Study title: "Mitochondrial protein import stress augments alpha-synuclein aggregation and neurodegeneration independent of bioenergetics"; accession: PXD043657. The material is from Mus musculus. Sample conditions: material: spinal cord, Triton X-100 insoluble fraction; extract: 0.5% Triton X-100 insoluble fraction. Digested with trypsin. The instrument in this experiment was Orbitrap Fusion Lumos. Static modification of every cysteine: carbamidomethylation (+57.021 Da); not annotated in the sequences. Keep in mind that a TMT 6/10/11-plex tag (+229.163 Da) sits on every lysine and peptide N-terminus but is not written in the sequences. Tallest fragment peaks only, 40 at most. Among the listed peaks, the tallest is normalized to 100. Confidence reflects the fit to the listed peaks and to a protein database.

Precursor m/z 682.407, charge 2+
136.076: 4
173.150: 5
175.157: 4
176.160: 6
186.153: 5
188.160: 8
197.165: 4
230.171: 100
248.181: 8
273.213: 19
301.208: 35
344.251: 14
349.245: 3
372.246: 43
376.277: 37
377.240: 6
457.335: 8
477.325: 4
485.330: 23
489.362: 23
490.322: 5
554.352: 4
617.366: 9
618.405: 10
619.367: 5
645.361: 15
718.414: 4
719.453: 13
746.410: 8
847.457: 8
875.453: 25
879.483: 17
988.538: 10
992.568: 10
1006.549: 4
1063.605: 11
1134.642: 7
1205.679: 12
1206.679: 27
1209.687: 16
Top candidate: AALCTELK (0.99)
PTMs: only the fixed ones
Elemental formula: C54[13C]8H108N12[15N]2O17S
Monoisotopic mass: 1362.7947 Da
Share of listed intensity explained: 77%
Cleavages seen: 7 of 7
Protein: Quinone oxidoreductase-like protein 2 (Cryzl2, Q3UNZ8)
Measured neutral mass: 1362.799 Da
What each peak is: 230.171 intact tag | 273.213 a1 | 301.208 b1 | 344.251 a2 | 372.246 b2 | 376.277 y1 | 457.335 a3 | 485.330 b3 | 489.362 y2 | 617.366 a4 | 618.405 y3 | 645.361 b4 | 718.414 a5 | 719.453 y4 | 746.410 b5 | 847.457 a6 | 875.453 b6 | 879.483 y5 | 988.538 b7 | 992.568 y6 | 1063.605 y7